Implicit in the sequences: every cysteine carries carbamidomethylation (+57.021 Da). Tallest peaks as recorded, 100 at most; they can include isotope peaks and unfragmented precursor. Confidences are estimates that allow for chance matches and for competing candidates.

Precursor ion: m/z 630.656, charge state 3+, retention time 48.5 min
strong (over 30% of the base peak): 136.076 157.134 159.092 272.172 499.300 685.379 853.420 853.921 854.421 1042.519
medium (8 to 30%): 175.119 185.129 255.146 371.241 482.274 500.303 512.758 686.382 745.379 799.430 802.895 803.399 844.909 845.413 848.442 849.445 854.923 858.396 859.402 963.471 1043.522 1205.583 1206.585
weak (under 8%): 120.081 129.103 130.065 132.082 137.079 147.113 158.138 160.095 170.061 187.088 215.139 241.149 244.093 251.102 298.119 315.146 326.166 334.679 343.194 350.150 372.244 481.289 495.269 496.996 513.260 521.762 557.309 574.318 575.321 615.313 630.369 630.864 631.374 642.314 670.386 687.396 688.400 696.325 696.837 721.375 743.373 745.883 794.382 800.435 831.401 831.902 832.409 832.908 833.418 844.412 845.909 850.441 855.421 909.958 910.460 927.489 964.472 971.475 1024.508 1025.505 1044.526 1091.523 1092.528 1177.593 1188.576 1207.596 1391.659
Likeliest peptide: [+42.0106]-TKERIEQDYWQVPR (secure)
Modified residues: acetylation on the N-terminus | Chemical formula: C84H128N24O26 | Theoretical neutral mass: 1888.9432 Da | From protein: Guanylate-binding protein 6 (GBP6, Q6ZN66) | Position in protein: 438-451 | Measured neutral mass: 1888.946 Da
Fragment matches: imm Y = 136.08; imm Y isotope = 137.08; imm W = 159.09; imm W isotope = 160.10; y1 = 175.12; internal QD = 244.09; y2-NH3 = 255.15; y2 = 272.17; internal WQ = 315.15; y5-NH3++ = 334.68; y5++ = 343.19; internal YW = 350.15; y3 = 371.24; y3 isotope = 372.24; y4-H2O = 481.29; y4-NH3 = 482.27; y4 = 499.30; y4 isotope = 500.30; b8-H2O++ = 512.76; b8-H2O++ isotope = 513.26; b8++ = 521.76; b4 = 557.31; b5 = 670.39; y5 = 685.38; y5 isotope = 686.38; y11++ = 745.38; y11++ isotope = 745.88; b6 = 799.43; b6 isotope = 800.44; y6 = 848.44; y6 isotope = 849.45; b7-NH3 = 910.46; b7 = 927.49; y7 = 963.47; y7 isotope = 964.47; b8-H2O = 1024.51; b8-H2O isotope = 1025.51; b8 = 1042.52; b8 isotope = 1043.52; b8 2nd isotope = 1044.53; y8 = 1091.52; y8 isotope = 1092.53; a9 = 1177.59; b9 = 1205.58; b9 isotope = 1206.59; b9 2nd isotope = 1207.60; b10 = 1391.66

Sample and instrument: Species: Homo sapiens. Frag. method: HCD.